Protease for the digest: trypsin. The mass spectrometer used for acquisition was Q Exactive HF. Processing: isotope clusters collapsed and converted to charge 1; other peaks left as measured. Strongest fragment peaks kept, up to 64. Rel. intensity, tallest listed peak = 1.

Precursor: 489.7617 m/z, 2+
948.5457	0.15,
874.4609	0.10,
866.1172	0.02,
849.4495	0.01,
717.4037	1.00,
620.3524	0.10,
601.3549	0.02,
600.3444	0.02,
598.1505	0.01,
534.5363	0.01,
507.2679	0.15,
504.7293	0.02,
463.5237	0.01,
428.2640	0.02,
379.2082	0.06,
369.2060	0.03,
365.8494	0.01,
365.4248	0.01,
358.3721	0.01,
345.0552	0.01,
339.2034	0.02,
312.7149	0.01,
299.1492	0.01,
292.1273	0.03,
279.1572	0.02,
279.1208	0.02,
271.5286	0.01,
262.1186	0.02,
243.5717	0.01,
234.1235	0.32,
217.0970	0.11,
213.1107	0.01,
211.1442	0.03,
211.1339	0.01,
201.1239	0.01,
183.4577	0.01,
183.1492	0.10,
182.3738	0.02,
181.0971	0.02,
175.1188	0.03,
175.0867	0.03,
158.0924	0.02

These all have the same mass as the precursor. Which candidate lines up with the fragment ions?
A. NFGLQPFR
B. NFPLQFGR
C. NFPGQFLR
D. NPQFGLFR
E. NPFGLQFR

(B)

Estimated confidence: 0.99
What each peak is:
158.09: y1-NH3
175.12: y1
183.15: int. PL-CO
211.14: int. PL
234.12: a2
262.12: b2
339.20: int. PLQ
379.21: y3
507.27: y4
620.35: y5
717.40: y6